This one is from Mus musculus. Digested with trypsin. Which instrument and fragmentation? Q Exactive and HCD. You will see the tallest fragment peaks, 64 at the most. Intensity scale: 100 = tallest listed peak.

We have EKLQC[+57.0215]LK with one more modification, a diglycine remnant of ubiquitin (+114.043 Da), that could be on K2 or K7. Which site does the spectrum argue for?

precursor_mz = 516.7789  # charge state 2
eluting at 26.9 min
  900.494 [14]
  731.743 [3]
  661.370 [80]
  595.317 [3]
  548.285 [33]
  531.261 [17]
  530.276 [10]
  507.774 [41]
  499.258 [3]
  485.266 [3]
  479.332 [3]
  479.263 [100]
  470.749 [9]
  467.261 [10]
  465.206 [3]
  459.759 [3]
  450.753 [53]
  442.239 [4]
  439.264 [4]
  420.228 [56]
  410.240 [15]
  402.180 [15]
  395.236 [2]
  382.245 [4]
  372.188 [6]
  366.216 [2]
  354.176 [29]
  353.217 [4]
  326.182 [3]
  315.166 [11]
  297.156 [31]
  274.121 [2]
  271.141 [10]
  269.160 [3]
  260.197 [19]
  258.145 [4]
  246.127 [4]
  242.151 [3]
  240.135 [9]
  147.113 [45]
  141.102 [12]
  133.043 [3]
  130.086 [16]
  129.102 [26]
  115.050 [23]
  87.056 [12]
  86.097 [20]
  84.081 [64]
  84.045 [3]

A fit to y1 at 147.113, y3 at 420.228 and y5 at 661.370 is obtained with K2 and not with K7. The answer is K2, corresponding to EK[+114.0429]LQC[+57.0215]LK.

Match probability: 0.99
Matched peaks: y5 at 661.37 | imm. K-17 at 84.08 | y3 at 420.23 | y1 at 147.11 | precursor-18^2 at 507.77 | y4 at 548.29 | b2-18 at 354.18 | y1-18 at 129.10 | imm. L/I at 86.10 | y2 at 260.20 | y4-17 at 531.26 | y1-17 at 130.09 | internal LQC[+57.0215] at 402.18 | y4-18 at 530.28 | b3-18 at 467.26 | b2 at 372.19 | internal C[+57.0215]L-28 at 246.13 | internal LQ at 242.15 | imm. C(cam) at 133.04 | imm. E-18 at 84.05 | b4-18 at 595.32 | internal C[+57.0215]L at 274.12